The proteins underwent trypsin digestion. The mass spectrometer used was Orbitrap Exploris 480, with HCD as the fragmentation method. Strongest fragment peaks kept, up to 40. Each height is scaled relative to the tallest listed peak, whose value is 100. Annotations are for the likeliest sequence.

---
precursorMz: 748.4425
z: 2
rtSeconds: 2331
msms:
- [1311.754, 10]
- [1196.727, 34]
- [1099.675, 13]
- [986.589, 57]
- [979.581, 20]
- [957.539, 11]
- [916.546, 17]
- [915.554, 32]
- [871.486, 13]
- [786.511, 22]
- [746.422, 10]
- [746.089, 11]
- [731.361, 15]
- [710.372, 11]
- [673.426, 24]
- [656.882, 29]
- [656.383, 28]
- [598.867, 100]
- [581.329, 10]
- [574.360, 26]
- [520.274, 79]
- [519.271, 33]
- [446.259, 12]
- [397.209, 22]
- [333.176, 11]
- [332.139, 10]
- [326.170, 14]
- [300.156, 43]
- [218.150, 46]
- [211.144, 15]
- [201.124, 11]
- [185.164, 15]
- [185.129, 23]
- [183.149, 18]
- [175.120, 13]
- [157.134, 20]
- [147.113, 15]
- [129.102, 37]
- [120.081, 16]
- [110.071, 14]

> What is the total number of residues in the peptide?
Residues: 14.

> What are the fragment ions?
147.113 (y1 +K), 218.150 (y2 +A), 333.176 (y3 +D), 446.259 (y4 +I), 574.360 (y5 +K), 673.426 (y6 +V), 786.511 (y7 +L), 915.554 (y8 +E), 986.589 (y9 +A), 1099.675 (y10 +L), 1196.727 (y11 +P), 598.867 (y11 2+), 1311.754 (y12 +D), 656.383 (y12 2+), 185.129 (b2 +LA), 300.156 (b3 +D), 397.209 (b4 +P), 581.329 (b6 +LA), 710.372 (b7 +E), 129.102 (y1-H2O), 201.124 (y2-NH3), 157.134 (a2), 183.149 (PL-CO internal), 211.144 (PL internal), 326.170 (DPL internal), 656.882 (y12 2+ M+1)

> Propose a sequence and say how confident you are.
LADPLAELVKIDAK, high, 99%

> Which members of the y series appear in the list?
y1, y2, y3, y4, y5, y6, y7, y8, y9, y10, y11 and y12.